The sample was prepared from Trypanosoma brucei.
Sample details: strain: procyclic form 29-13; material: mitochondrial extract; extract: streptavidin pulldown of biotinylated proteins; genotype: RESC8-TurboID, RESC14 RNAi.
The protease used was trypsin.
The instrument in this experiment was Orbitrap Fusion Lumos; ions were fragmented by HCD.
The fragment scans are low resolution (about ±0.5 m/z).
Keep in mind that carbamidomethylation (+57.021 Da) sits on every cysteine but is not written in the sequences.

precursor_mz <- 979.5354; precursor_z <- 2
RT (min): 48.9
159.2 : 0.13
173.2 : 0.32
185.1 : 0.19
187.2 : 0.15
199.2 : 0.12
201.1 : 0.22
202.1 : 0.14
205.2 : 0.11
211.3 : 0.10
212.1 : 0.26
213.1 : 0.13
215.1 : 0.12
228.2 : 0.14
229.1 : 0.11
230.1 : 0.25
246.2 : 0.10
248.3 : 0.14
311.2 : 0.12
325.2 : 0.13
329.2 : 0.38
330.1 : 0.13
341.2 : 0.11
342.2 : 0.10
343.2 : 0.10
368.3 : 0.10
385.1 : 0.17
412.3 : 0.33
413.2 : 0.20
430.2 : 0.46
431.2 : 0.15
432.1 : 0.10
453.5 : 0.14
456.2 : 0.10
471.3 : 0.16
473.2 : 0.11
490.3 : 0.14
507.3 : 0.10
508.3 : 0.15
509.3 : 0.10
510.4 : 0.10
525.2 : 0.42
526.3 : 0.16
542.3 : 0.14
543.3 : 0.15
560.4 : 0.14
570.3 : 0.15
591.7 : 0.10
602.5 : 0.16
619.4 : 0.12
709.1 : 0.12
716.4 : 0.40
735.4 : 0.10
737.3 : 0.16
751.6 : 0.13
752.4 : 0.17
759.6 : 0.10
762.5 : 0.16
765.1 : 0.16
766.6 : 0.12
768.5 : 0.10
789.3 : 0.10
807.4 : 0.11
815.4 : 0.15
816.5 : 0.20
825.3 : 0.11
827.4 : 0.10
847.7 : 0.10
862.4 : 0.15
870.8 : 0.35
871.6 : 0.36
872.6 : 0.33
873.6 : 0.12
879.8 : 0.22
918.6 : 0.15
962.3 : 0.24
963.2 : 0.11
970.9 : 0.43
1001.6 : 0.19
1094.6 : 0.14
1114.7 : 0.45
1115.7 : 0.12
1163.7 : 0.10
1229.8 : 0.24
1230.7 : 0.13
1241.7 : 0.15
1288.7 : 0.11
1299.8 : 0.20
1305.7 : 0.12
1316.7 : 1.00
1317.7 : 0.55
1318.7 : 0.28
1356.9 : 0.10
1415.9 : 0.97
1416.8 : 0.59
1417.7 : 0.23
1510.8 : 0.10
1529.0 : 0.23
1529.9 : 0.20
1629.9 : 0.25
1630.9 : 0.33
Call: TVQTIVSDIENRPASVTK
How sure: 0.99
Mods: none
Formula: C83H144N24O30
Precursor mass error: +4.2 ppm
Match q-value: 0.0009
Organism: Trypanosoma brucei
Residues whose order the peaks leave open: T1-V2, N11-R12, P13-V16, T17-K18
Peak labels: {"173.2": "a2", "201.1": "b2", "248.3": "y2", "311.2": "b3-H2O", "329.2": "b3", "412.3": "b4-H2O", "430.2": "b4", "431.2": "b4 isotope", "543.3": "b5", "602.5": "y6", "765.1": "y14²⁺", "816.5": "a8", "827.4": "b8-NH3", "872.6": "y8", "873.6": "y8 isotope", "879.8": "y16²⁺", "970.9": "precursor-H2O²⁺", "1001.6": "y9", "1114.7": "y10", "1115.7": "y10 isotope", "1229.8": "y11", "1230.7": "y11 isotope", "1316.7": "y12", "1317.7": "y12 isotope", "1356.9": "b12", "1415.9": "y13", "1416.8": "y13 isotope", "1510.8": "y14-H2O", "1529.0": "y14", "1529.9": "y14 isotope", "1629.9": "y15"}